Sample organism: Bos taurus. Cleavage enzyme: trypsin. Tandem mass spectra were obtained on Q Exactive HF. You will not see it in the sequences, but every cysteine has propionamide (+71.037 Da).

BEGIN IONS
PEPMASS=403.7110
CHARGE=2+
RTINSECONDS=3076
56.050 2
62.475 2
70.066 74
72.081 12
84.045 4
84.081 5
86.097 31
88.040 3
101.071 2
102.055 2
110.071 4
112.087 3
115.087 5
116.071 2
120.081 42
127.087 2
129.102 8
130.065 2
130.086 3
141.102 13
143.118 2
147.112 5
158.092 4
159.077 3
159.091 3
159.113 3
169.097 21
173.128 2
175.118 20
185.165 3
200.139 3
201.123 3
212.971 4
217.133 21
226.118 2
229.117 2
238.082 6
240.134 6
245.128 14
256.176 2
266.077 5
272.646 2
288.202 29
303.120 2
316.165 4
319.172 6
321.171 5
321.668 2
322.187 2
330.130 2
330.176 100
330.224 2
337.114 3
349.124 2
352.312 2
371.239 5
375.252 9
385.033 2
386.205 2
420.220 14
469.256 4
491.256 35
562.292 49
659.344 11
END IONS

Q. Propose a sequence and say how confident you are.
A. FPAATSGR [confident]

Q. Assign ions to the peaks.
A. y1 at 175.12, y3 at 319.17, y4 at 420.22, y5 at 491.26, y6 at 562.29, y7 at 659.34, y7(2+) at 330.18, b2 at 245.13, b3 at 316.17, y1-NH3 at 158.09, y6-H2O(2+) at 272.65, y7-H2O(2+) at 321.17, a2 at 217.13, int PA-CO at 141.10, int PA at 169.10, int PAA at 240.13, imm. P at 70.07, imm. R-NH3 at 112.09, imm. F at 120.08